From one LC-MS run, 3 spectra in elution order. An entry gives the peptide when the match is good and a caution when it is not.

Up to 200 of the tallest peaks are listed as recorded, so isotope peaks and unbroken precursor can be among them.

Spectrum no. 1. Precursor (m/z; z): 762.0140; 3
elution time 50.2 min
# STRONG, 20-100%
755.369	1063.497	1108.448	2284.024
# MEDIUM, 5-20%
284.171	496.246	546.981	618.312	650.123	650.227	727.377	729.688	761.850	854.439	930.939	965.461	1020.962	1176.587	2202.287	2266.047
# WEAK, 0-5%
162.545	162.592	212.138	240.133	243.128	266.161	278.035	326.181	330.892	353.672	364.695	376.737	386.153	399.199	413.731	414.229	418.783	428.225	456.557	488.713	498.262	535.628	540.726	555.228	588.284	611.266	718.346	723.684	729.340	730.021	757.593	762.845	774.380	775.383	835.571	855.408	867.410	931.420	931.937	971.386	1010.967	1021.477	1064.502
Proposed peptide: KQS(+79.97)PSYEAHLSTTFEVDHK - 98%
Error: -0.3 ppm; Backbone bonds with an ion: 9 of 18; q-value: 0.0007; Stretches of unproven order: K1-S3, P4-Y6, E7-A8, S11-T13, F14-E15, H18-K19
Annotation:
- 2284.024: p
- 1063.497: y_9
- 1108.448: b_9
- 284.171: y_2
- 1176.587: y_10
- 930.939: y_16^2
- 965.461: y_17-98^2
- 1064.502: y_9+i
- 729.340: p-98^3
- 971.386: b_8
- 774.380: y_6
- 326.181: b_3-98
- 266.161: y_2-18
- 611.266: b_10^2
- 498.262: y_4
- 399.199: y_3
- 386.153: b_6^2
- 240.133: b_2-17
- 775.383: y_6+i

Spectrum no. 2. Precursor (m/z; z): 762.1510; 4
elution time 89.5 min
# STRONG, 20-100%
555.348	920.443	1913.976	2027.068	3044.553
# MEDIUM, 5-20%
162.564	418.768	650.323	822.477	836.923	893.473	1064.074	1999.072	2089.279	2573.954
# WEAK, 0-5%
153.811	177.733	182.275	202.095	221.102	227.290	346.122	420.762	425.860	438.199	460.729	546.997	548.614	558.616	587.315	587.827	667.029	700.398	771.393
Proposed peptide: (-17.03)-QPQHPPAALIHHPQHLQLVPTS(+79.97)PPTLK - 80% or (-17.03)-QPQHPPAALIHHPQHLQLVPT(+79.97)SPPTLK - 10%
The site of the modification is ambiguous.
Annotation, taking the likeliest candidate:
- 1913.976: b_17
- 2027.068: b_18
- 920.443: y_8
- 555.348: y_5
- 893.473: b_16^2
- 1999.072: a_18
- 822.477: y_8-98
- 836.923: b_15^2
- 587.315: b_11^2
- 460.729: y_8^2

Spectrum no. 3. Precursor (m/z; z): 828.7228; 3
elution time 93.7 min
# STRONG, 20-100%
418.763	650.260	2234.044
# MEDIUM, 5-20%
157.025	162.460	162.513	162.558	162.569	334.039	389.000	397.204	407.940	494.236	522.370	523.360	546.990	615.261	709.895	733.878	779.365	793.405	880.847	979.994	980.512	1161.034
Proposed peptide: YSDC(+57.02)NYNTIREKFPDISSFK - 60%
Annotation:
- 2234.044: y_18
- 1161.034: y_19^2
- 793.405: y_7
- 979.994: y_16^2
- 397.204: y_7^2

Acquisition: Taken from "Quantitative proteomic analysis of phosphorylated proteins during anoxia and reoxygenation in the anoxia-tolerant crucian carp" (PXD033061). Taxonomy: Carassius carassius. The study asks how protein phosphorylation in the brain and liver of the anoxia-tolerant crucian carp changes during anoxia and reoxygenation. Fish were kept 5 days in normoxia, 5 days in anoxia, or 5 days in anoxia followed by 1 day of reoxygenation, and phosphopeptides were quantified label-free. This deposit holds only brain runs. Conditions of this sample: material: brain; extract: phosphopeptides (TiO2 enrichment). Proteins were cut into peptides with trypsin. Acquisition instrument: Q Exactive.